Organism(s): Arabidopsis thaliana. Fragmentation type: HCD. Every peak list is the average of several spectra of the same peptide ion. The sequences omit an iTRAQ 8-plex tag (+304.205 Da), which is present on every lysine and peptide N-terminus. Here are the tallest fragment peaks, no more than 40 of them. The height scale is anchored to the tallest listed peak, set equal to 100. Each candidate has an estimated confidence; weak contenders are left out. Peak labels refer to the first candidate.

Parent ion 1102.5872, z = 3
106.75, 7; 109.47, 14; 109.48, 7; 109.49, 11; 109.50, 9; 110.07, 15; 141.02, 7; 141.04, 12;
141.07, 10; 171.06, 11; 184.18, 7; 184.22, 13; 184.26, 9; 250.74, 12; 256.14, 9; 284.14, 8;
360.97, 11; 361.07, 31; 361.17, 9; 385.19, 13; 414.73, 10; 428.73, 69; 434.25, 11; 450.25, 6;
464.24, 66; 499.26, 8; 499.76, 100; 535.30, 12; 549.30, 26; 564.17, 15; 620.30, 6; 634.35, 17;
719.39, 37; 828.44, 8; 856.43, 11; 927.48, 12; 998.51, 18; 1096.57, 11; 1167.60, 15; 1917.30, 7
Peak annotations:
- y6, 620.30
- y10, 1096.57
- y11, 1167.60
- b1, 434.25
- b4, 719.39
- b5++, 428.73
- b6, 927.48
- b6++, 464.24
- b7, 998.51
- b7++, 499.76
- b8++, 549.30
- b10++, 634.35
- int PW-CO, 256.14
- int PW, 284.14
- int PWT, 385.19
- immonium H, 110.07
Potential peptides: {"EVGEHAAVLGFVGAPWTIATYIVEGGTTR": "90%"}
Share of listed intensity explained: 63%
From protein: Uroporphyrinogen decarboxylase 1, chloroplastic (HEME1, Q93ZB6)
Organism: Arabidopsis thaliana
Residues the ladder does not order: V2-E4, L9-G10, F11-I18, T20-V23, E24-R29